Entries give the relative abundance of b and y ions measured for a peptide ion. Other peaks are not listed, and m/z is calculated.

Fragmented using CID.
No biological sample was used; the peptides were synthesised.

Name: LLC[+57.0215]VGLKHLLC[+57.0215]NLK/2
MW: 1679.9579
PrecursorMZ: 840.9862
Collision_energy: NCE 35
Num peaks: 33
260.197 4 y(2)
374.240 7 y(3)
387.206 19 b(3)
449.252 2 y(7)^2
461.271 1 b(8)^2
486.274 4 b(4)
513.300 2 y(8)^2
534.270 28 y(4)
543.296 14 b(5)
569.842 2 y(9)^2
574.355 2 b(10)^2
598.353 12 y(10)^2
647.354 39 y(5)
654.370 6 b(11)^2
656.380 17 b(6)
711.391 21 b(12)^2
727.902 78 y(12)^2
760.439 32 y(6)
767.933 43 b(13)^2
784.444 29 y(13)^2
784.475 29 b(7)
897.497 100 y(7)
921.534 7 b(8)
1025.592 41 y(8)
1034.618 28 b(9)
1138.677 14 y(9)
1147.702 36 b(10)
1195.698 58 y(10)
1294.766 19 y(11)
1307.733 12 b(11)
1421.776 7 b(12)
1454.797 6 y(12)
1534.860 5 b(13)

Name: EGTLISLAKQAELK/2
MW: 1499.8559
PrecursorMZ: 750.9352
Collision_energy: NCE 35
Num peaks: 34
260.197 15 y(2)
288.119 4 b(3)
389.239 2 y(3)
394.237 1 y(7)^2
401.203 7 b(4)
450.779 2 y(8)^2
457.271 1 b(9)^2
460.277 6 y(4)
494.295 4 y(9)^2
514.287 5 b(5)
521.301 1 b(10)^2
550.837 8 y(10)^2
556.819 2 b(11)^2
588.335 12 y(5)
601.319 2 b(6)
607.379 14 y(11)^2
621.340 4 b(12)^2
657.903 11 y(12)^2
677.882 7 b(13)^2
686.414 21 y(13)^2
714.403 2 b(7)
716.430 24 y(6)
785.440 4 b(8)
787.467 38 y(7)
900.551 21 y(8)
913.535 3 b(9)
987.583 100 y(9)
1041.594 5 b(10)
1100.667 25 y(10)
1112.631 9 b(11)
1213.751 4 y(11)
1241.674 29 b(12)
1354.758 11 b(13)
1371.821 1 y(13)

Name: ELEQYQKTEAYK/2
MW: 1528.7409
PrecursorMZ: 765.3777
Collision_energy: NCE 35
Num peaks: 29
243.134 4 b(2)
310.176 27 y(2)
372.177 5 b(3)
381.213 43 y(3)
434.232 1 y(7)^2
460.230 1 b(7)^2
500.235 5 b(4)
510.256 21 y(4)
510.753 21 b(8)^2
515.764 6 y(8)^2
575.275 5 b(9)^2
579.793 47 y(9)^2
611.304 67 y(5)
644.314 75 y(10)^2
663.298 13 b(5)
692.325 6 b(11)^2
700.856 66 y(11)^2
739.398 66 y(6)
791.357 12 b(6)
867.457 65 y(7)
919.452 7 b(7)
1020.500 11 b(8)
1030.520 100 y(8)
1149.542 30 b(9)
1158.579 35 y(9)
1220.579 37 b(10)
1287.622 22 y(10)
1383.643 27 b(11)
1400.706 1 y(11)

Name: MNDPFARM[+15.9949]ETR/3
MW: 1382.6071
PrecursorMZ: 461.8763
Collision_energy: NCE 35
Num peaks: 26
138.587 1 y(2)^2
175.119 1 y(1)
203.108 1 y(3)^2
246.091 14 b(2)
276.167 10 y(2)
276.626 10 y(4)^2
354.677 3 y(5)^2
361.118 24 b(3)
390.195 5 y(6)^2
405.209 4 y(3)
416.692 3 b(7)^2
463.729 1 y(7)^2
490.210 1 b(8)^2
512.256 94 y(8)^2
552.245 2 y(4)
554.731 7 b(9)^2
569.769 78 y(9)^2
605.239 1 b(5)
605.255 1 b(10)^2
626.791 100 y(10)^2
676.276 1 b(6)
708.346 1 y(5)
779.383 1 y(6)
832.377 1 b(7)
979.412 1 b(8)
1023.504 1 y(8)

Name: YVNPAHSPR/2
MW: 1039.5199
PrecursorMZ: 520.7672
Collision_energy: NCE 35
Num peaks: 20
175.119 1 y(1)
248.635 2 y(4)^2
263.139 23 b(2)
272.172 6 y(2)
284.154 3 y(5)^2
332.680 12 y(6)^2
359.204 22 y(3)
377.182 26 b(3)
389.701 100 y(7)^2
439.236 12 y(8)^2
474.235 1 b(4)
496.263 20 y(4)
545.272 2 b(5)
567.300 6 y(5)
664.353 99 y(6)
682.331 12 b(6)
769.363 5 b(7)
778.395 49 y(7)
866.416 1 b(8)
877.464 1 y(8)

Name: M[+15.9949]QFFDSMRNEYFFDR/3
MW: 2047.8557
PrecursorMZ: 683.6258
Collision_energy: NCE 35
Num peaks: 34
219.111 1 y(3)^2
276.101 7 b(2)
290.146 1 y(2)
292.645 1 y(4)^2
374.177 1 y(5)^2
423.170 9 b(3)
437.214 3 y(3)
530.223 2 b(8)^2
570.238 30 b(4)
573.770 6 y(8)^2
584.283 10 y(4)
587.244 5 b(9)^2
639.290 5 y(9)^2
651.766 10 b(10)^2
682.806 1 y(10)^2
733.297 4 b(11)^2
740.320 20 y(11)^2
747.346 8 y(5)
772.297 1 b(6)
806.832 1 b(12)^2
813.854 53 y(12)^2
876.389 2 y(6)
880.366 4 b(13)^2
887.388 100 y(13)^2
903.338 2 b(7)
937.879 1 b(14)^2
951.417 8 y(14)^2
990.432 2 y(7)
1059.439 1 b(8)
1146.533 1 y(8)
1173.482 1 b(9)
1302.524 1 b(10)
1364.605 1 y(10)
1465.588 1 b(11)